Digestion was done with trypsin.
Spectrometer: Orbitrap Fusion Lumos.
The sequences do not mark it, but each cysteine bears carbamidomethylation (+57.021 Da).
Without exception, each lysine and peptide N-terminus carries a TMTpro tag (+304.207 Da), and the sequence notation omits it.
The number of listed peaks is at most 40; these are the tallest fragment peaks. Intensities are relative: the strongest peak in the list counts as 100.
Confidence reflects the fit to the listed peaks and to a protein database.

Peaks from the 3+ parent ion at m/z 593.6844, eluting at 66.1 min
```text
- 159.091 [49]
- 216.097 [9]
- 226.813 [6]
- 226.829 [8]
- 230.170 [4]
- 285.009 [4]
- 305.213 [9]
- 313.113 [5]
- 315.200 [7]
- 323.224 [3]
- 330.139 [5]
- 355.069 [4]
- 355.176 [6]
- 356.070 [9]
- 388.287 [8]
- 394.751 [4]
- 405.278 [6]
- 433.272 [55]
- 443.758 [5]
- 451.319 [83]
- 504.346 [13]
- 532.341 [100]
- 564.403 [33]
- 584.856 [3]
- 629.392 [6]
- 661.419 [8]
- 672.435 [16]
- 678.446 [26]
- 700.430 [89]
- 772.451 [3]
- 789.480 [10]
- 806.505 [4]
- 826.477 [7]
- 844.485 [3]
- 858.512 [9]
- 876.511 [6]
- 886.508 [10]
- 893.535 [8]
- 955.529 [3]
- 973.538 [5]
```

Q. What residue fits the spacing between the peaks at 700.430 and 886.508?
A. A residue mass of 186.079, that of tryptophan (W), matches the observed gap of 186.078.

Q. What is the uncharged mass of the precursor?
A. Take the m/z, subtract 1.00728, multiply what remains by 3, and you get 1778.031 Da.

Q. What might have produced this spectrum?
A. QVPAWSQNLK
Est. probability: 99%

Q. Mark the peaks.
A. {"immonium W": 159.09, "SQ internal": 216.10, "intact tag": 305.21, "SQN internal": 330.14, "PAW internal": 355.18, "a1+": 405.28, "b1+": 433.27, "y1+": 451.32, "a2+": 504.35, "b2+": 532.34, "y2+": 564.40, "b3+": 629.39, "y3-NH3+": 661.42, "a4+": 672.44, "y3+": 678.45, "b4+": 700.43, "y4-NH3+": 789.48, "y4+": 806.51, "a5+": 858.51, "y5-NH3+": 876.51, "b5+": 886.51, "y5+": 893.54, "b6-H2O+": 955.53, "b6+": 973.54}

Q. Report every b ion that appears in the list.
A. b1, b2, b3, b4, b5 and b6.

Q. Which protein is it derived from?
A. Glutamyl-tRNA(Gln) amidotransferase subunit A (gatA, Q6MRL7), residues 243 to 252.

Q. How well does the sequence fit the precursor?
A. The m/z calculates to 593.6851, so the error is -1.3 ppm.

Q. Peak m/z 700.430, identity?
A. That's b4+ at m/z 700.430, in other words the first 4 residues (QVPA), charge 1+.